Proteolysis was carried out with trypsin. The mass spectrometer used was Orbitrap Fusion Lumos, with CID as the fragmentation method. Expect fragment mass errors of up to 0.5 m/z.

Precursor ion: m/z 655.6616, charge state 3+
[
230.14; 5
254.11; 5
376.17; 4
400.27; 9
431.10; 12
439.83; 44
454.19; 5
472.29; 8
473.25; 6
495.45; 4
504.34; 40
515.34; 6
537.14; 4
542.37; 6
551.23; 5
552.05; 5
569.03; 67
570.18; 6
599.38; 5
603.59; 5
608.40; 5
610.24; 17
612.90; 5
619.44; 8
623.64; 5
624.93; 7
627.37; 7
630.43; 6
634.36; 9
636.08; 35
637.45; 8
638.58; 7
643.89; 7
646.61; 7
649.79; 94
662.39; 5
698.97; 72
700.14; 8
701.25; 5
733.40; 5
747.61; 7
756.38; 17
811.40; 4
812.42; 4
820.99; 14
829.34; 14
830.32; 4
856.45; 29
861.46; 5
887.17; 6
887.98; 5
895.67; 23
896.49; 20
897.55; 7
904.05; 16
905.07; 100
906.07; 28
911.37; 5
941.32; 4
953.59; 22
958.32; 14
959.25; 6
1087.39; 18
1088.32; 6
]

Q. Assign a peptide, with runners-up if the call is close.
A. RPAEDMEEEQAFK[TMT6plex]R (0.99)

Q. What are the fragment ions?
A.
439.83  y(5)++
504.34  y(6)++
698.97  y(9)++
756.38  y(10)++
820.99  y(11)++
856.45  y(12)++
905.07  y(13)++
254.11  b(2)
454.19  b(4)
829.34  b(7)
958.32  b(8)
1087.39  b(9)
608.40  b(10)++
643.89  b(11)++
515.34  y(2)-NH3
662.39  y(3)-NH3
733.40  y(4)-NH3
861.46  y(5)-NH3
551.23  b(5)-H2O
569.03  y(7)++ or b(5)
895.67  b(13)++ or y(13)-H2O++
649.79  parent-H2O+++
830.32  b(7) isotope
959.25  b(8) isotope
1088.32  b(9) isotope

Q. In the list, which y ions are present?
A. y5, y6, y9, y10, y11, y12 and y13.

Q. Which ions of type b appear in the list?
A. b2, b4, b7, b8, b9, b10 and b11.

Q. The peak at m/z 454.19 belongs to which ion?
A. At m/z 454.19: b(4), corresponding to the first 4 residues (RPAE), charge 1+.